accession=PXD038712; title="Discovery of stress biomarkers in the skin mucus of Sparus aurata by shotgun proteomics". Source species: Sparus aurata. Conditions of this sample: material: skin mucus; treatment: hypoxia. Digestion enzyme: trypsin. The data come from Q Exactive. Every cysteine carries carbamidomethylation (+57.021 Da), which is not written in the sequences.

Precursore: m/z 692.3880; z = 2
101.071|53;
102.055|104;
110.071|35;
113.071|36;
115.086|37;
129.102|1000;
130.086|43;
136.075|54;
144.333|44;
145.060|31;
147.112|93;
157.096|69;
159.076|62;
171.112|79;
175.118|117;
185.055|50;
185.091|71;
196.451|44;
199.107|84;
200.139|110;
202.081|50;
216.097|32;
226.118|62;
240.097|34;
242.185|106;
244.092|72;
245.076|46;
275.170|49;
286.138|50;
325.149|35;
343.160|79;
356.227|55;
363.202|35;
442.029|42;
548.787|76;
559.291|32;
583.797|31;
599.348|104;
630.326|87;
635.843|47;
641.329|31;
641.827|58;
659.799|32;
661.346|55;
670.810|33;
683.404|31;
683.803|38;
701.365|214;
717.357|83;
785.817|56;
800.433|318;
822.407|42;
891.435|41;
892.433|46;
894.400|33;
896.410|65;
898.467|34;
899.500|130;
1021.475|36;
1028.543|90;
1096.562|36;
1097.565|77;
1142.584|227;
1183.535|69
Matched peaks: 175.118 y1; 559.291 y4; 630.326 y5; 701.365 y6; 800.433 y7; 899.500 y8; 1028.543 y9; 1142.584 y10; 635.843 y11^2; 242.185 b2; 356.227 b3; 683.404 b6; 325.149 internal NEV-18; 343.160 internal NEV; 101.071 Imm-Q; 102.055 Imm-E
Possible peptides:
1. LKNEVVAAQQQR | 99%
Modifications: none | Formula: C58H102N20O19 | Theoretical neutral mass: 1382.7630 Da | Error: -1.1 ppm | Intensity explained: 33% | Observed mass: 1382.761 Da | Stretches of unproven order: none